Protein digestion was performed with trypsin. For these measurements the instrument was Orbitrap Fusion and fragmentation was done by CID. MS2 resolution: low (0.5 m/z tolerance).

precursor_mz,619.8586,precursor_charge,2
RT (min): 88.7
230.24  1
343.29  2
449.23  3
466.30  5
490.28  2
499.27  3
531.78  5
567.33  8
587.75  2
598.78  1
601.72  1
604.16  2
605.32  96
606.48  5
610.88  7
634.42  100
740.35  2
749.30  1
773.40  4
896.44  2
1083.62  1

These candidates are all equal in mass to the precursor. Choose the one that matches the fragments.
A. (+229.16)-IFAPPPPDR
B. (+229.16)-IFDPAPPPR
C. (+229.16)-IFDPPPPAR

B ((+229.16)-IFDPAPPPR). Matching the b and y ions to the spectrum gives 5 for A, 9 for B and 7 for C.

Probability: 99%
Assigned peaks: y4+ (466.30), y6+ +PA (634.42), b2+ +(+229.16)-IF (490.28), b3+ +D (605.32), b5+ +PA (773.40), y4-NH3+ (449.23), precursor-H2O++ (610.88), b3+ M+1 (606.48)